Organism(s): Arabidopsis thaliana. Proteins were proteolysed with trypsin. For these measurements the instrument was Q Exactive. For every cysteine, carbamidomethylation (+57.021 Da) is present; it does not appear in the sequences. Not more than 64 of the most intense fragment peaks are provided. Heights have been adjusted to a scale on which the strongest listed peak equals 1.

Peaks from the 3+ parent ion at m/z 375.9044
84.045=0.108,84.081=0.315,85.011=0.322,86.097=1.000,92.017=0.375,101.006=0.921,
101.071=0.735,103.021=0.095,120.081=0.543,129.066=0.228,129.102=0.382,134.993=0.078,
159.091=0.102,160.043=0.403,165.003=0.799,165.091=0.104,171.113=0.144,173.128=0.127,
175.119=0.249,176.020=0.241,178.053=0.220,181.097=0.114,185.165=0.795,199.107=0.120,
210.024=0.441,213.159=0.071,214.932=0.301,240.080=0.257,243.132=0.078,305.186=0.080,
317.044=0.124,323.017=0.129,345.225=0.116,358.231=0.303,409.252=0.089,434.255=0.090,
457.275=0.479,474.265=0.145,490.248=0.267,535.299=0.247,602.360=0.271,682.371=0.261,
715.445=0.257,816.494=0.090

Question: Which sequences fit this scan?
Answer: VLPTIKELGR (prob. 0.99)

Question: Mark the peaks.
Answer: 84.045 [Imm-E-H2O], 84.081 [Imm-K-NH3], 86.097 [Imm-L/I], 175.119 [y1], 185.165 [a2], 213.159 [b2], 305.186 [y8^3], 345.225 [y3], 358.231 [y6^2], 457.275 [y8^2], 474.265 [y4], 602.360 [y5], 715.445 [y6], 816.494 [y7]